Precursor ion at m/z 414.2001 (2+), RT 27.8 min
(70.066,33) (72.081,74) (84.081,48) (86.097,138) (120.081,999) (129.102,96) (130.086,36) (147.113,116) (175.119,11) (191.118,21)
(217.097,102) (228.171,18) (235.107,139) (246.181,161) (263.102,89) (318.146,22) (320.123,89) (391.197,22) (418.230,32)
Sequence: FDFGDVK - 0.98
Mass error: -0.6 ppm; Intensity explained: 84%; Backbone bonds with an ion: 4 of 6; Neutral mass: 826.386 Da; Stretches of unproven order: F1-D2, G4-D5
Ions assigned: Imm-V (72.081); Imm-K-NH3 (84.081); Imm-F (120.081); y(1)-H2O (129.102); y(1)-NH3 (130.086); y(1) (147.113); y(2)-H2O (228.171); a(2) (235.107); y(2) (246.181); b(2) (263.102); DFG internal (320.123); y(4) (418.230)

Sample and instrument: Cleaved with trypsin. Instrument = Q Exactive.